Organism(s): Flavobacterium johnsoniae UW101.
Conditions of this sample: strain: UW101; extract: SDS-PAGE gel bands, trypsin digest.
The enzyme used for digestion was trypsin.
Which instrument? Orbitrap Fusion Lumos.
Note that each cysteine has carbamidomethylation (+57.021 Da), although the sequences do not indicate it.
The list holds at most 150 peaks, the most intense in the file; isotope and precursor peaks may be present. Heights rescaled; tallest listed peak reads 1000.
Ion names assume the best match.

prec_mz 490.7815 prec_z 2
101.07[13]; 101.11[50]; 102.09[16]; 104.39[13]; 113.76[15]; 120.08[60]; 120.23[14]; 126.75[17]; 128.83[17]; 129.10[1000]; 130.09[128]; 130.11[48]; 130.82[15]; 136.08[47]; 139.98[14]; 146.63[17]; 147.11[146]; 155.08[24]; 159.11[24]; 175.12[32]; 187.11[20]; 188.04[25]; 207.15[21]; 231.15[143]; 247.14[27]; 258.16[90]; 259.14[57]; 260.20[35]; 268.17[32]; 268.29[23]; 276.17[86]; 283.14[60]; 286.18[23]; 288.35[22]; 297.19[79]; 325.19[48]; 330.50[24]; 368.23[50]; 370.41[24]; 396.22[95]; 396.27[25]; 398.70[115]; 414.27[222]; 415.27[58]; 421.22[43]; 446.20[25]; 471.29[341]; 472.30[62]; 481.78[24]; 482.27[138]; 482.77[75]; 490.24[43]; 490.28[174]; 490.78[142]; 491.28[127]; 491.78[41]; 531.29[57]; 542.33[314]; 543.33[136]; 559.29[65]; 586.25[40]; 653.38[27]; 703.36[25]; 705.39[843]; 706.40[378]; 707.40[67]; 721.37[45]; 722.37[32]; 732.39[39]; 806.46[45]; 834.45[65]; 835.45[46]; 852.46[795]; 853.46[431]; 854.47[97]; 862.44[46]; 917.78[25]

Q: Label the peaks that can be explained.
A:
101.11 a1
120.08 Imm-F
129.10 y1-H2O
130.09 y1-NH3
130.11 y1-H2O 13C
136.08 Imm-Y
147.11 y1
155.08 int. GP
258.16 b2-H2O
259.14 b2-NH3
260.20 y2
268.17 int. PGL
276.17 b2
283.14 int. AGPG
325.19 int. GPGL
414.27 y4
415.27 y4 13C
421.22 b3-H2O
471.29 y5
472.30 y5 13C
481.78 precursor-H2O²⁺
482.27 precursor-NH3²⁺
482.77 precursor-NH3²⁺ 13C
490.78 precursor²⁺
491.28 precursor²⁺ 13C
491.78 precursor²⁺ 13C2
542.33 y6
543.33 y6 13C
703.36 b7-H2O
705.39 y7
706.40 y7 13C
707.40 y7 13C2
721.37 b7
722.37 b7 13C
806.46 a8
834.45 b8
835.45 b8 13C
852.46 y8
853.46 y8 13C
854.47 y8 13C2

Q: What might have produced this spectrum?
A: KFYAGPGLK (near certain)

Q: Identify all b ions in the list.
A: b2, b7 and b8.

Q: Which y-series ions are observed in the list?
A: y1, y2, y4, y5, y6, y7 and y8.

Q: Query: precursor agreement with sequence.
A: Against the calculated m/z of 490.7818, the error is -0.7 ppm.

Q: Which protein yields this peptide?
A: Endonuclease/exonuclease/phosphatase (Fjoh_0074, A5FNW0), residues 539 to 547.